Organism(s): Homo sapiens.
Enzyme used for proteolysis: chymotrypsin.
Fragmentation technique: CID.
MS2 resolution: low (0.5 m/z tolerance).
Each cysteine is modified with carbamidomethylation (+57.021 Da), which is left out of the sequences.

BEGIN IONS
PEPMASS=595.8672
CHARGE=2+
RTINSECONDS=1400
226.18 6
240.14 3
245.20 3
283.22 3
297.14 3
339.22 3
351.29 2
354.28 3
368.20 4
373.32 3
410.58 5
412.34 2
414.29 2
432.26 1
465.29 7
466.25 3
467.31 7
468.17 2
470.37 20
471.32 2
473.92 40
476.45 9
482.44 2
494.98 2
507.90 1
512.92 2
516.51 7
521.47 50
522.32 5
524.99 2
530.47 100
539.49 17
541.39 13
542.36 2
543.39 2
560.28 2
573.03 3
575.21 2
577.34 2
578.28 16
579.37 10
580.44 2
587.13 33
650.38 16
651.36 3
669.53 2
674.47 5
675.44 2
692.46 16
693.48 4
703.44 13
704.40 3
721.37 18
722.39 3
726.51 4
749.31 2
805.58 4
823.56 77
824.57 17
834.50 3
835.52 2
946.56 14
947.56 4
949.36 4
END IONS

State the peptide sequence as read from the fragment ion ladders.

The precursor sits at m/z 595.8672 with charge 2+, so the neutral mass is 1189.720 Da.

y series from the C-terminal end, starting value H2O + H+ (19.018):
y2 245.20: +226.18 = possibly E + P, or L/I + L/I
y3 373.32: +128.12 = K/Q
y4 470.37: +97.05 = P
y5 541.39: +71.02 = A
y6 669.53: +128.14 = K/Q
y7 726.51: +56.98 = G
y8 823.56: +97.05 = P
Remaining mass between the last y ion and MH+: 367.17 = a gap, not read here

Start at 1.007 (a proton) and follow the b series from the N-terminus:
b? 240.14: +239.13 = a gap, not read here
b? 368.20: +128.06 = K/Q
b? 465.29: +97.09 = P
b? 522.32: +57.03 = G
b? 650.38: +128.06 = K/Q
b? 721.37: +70.99 = A
b? 946.56: +225.19 = possibly K/Q + P
Step from the last b ion to MH+ less water: 226.16 = possibly E + P, or L/I + L/I

These steps get as far as (239.13 Da)(K/Q)PG(K/Q)AP(K/Q)(226.18 Da), leaving the gaps open.

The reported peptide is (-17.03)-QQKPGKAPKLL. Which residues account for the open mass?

239.13: (-17.03)-QQ, 239.091 by calculation
226.18: LL, 226.168 by calculation
The peptide's calculated mass is 1189.718 Da.

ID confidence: 99%
What each peak is: 240.14 (b2) | 245.20 (y2) | 351.29 (b3-17) | 368.20 (b3) | 373.32 (y3) | 465.29 (b4) | 466.25 (b4 13C) | 470.37 (y4) | 471.32 (y4 13C) | 473.92 (b9(2+)) | 476.45 (y9(2+)) | 521.47 (b10-18(2+)) | 522.32 (b5) | 530.47 (b10(2+)) | 541.39 (y5) | 542.36 (y5 13C) | 587.13 (precursor-18(2+)) | 650.38 (b6) | 651.36 (b6 13C) | 669.53 (y6) | 703.44 (b7-18) | 721.37 (b7) | 722.39 (b7 13C) | 726.51 (y7) | 805.58 (y8-18) | 823.56 (y8) | 824.57 (y8 13C) | 946.56 (b9) | 947.56 (b9 13C)